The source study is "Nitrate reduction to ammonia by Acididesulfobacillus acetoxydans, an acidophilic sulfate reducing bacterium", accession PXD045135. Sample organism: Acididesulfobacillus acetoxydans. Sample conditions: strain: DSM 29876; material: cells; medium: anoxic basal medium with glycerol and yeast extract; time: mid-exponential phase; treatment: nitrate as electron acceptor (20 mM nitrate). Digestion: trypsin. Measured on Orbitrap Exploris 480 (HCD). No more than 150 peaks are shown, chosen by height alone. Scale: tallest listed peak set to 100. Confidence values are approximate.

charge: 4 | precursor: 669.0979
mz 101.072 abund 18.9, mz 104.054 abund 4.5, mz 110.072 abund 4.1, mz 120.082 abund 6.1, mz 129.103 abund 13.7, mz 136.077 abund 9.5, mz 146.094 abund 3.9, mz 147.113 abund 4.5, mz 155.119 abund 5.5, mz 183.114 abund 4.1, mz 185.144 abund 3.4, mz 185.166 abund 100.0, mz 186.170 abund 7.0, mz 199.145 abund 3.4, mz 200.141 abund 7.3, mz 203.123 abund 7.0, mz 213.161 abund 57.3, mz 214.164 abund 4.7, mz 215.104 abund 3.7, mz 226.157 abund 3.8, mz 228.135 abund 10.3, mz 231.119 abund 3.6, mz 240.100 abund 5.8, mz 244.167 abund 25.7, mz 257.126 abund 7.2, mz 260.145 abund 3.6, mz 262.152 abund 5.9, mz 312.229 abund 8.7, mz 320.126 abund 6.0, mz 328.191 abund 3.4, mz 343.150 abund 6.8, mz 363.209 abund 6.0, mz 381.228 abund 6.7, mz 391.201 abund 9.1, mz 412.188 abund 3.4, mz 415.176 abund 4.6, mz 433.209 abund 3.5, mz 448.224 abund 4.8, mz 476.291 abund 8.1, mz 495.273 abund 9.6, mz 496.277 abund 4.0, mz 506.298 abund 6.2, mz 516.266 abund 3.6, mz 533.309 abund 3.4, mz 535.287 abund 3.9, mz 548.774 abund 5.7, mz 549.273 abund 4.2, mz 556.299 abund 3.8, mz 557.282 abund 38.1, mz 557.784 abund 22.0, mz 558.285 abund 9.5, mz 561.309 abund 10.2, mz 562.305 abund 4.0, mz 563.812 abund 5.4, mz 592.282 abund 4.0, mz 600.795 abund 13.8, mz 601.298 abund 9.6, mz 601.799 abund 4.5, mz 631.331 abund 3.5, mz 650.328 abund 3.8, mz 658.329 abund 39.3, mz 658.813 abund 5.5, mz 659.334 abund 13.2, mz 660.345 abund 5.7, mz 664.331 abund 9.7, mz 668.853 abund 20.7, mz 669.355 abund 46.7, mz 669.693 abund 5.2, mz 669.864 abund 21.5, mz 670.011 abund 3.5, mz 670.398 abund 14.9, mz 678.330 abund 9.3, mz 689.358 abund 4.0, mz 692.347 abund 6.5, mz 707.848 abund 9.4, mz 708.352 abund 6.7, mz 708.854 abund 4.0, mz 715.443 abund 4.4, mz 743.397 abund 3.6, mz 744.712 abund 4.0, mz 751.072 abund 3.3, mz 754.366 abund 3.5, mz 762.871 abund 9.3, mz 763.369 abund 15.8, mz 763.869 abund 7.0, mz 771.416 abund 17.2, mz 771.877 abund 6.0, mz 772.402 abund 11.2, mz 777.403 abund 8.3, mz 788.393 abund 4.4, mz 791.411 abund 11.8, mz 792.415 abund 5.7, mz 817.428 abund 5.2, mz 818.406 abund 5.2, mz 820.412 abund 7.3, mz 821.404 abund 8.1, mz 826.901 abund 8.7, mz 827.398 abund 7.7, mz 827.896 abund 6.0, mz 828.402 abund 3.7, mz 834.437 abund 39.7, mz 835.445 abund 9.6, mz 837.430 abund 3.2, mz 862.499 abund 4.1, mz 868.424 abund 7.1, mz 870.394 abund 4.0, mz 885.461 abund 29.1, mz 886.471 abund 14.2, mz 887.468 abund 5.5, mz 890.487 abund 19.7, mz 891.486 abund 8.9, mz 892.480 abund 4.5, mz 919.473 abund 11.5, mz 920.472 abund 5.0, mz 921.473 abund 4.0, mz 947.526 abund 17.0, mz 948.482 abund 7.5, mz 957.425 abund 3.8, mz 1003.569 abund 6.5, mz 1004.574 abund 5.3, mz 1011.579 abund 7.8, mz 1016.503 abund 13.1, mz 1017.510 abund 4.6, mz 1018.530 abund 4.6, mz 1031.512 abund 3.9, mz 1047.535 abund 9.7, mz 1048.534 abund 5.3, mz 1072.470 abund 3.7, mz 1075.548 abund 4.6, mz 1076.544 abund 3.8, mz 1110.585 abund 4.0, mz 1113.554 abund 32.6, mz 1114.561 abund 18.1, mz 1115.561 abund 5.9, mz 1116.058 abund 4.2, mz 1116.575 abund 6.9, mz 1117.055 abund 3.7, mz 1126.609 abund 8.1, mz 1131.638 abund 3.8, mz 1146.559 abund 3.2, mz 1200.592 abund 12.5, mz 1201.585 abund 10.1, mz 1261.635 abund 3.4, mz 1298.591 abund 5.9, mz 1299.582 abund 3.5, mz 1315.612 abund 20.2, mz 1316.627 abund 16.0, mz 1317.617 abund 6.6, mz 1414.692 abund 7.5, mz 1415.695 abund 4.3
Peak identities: 147.113 = y(1) +K, 244.167 = y(2) +P, 381.228 = y(3) +H, 495.273 = y(4) +N, 658.329 = y(5) +Y, 771.416 = y(6) +L, 885.461 = y(7) +N, 1016.503 = y(8) +M, 1113.554 = y(9) +P, 557.282 = y(9)^2+, 1200.592 = y(10) +S, 600.795 = y(10)^2+, 1315.612 = y(11) +D, 1414.692 = y(12) +V, 707.848 = y(12)^2+, 771.877 = y(13)^2+ +Q, 213.161 = b(2) +IV, 312.229 = b(3) +V, 890.487 = b(8), 1003.569 = b(9) +I, 1131.638 = b(10) +Q, 129.103 = y(1)-18, 226.157 = y(2)-18, 868.424 = y(7)-17, 548.774 = y(9)-17^2+, 592.282 = y(10)-17^2+, 1298.591 = y(11)-17, 762.871 = y(13)-18^2+, 763.369 = y(13)-17^2+, 826.901 = y(14)-18^2+, 363.209 = b(7)-18^2+, 772.402 = b(14)-17^2+, 185.166 = a(2), 199.145 = internal VV, 200.141 = internal QV-28, 203.123 = internal VM-28, 215.104 = internal VD, 228.135 = internal QV, 231.119 = internal VM, 257.126 = internal QQ, 260.145 = internal MK, 320.126 = internal DGF, 391.201 = internal NLY, 415.176 = internal YNH, 433.209 = internal DGFI, 448.224 = internal KDGF, 101.072 = Imm-Q, 104.054 = Imm-M, 110.072 = Imm-H, 120.082 = Imm-F, 136.077 = Imm-Y, 186.170 = a(2) isotope, 214.164 = b(2) isotope, 549.273 = y(9)-17^2+ isotope, 557.784 = y(9)^2+ isotope, 558.285 = y(9)^2+ 2nd isotope, 601.298 = y(10)^2+ isotope, 601.799 = y(10)^2+ 2nd isotope, 659.334 = y(5) isotope, 708.352 = y(12)^2+ isotope, 708.854 = y(12)^2+ 2nd isotope, 763.869 = y(13)-17^2+ isotope, 827.398 = y(14)-18^2+ isotope, 827.896 = y(14)-18^2+ 2nd isotope, 828.402 = y(14)-18^2+ 3rd isotope, 886.471 = y(7) isotope, 887.468 = y(7) 2nd isotope, 891.486 = b(8) isotope, 1004.574 = b(9) isotope, 1017.510 = y(8) isotope, 1114.561 = y(9) isotope, 1115.561 = y(9) 2nd isotope, 1201.585 = y(10) isotope, 1415.695 = y(12) isotope
Likeliest peptide: IVVMKDGFIQQVDSPMNLYNHPK
Conf.: 99%
Other possibilities: nothing close
Mods: none; Calculated mass: 2672.3455 Da; Share of listed intensity explained: 62%; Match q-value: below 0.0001; Source protein: ABC transporter (DEACI_4028, A0A8S0Y4S8); Residues: 204-226; Protein's organism: Acididesulfobacillus acetoxydans
Another precursor seems to contribute: LVDPAQGVVAELK [z=2] - 328.191 = b(3), 496.277 = b(5), 715.443 = y(7), 1126.609 = y(11)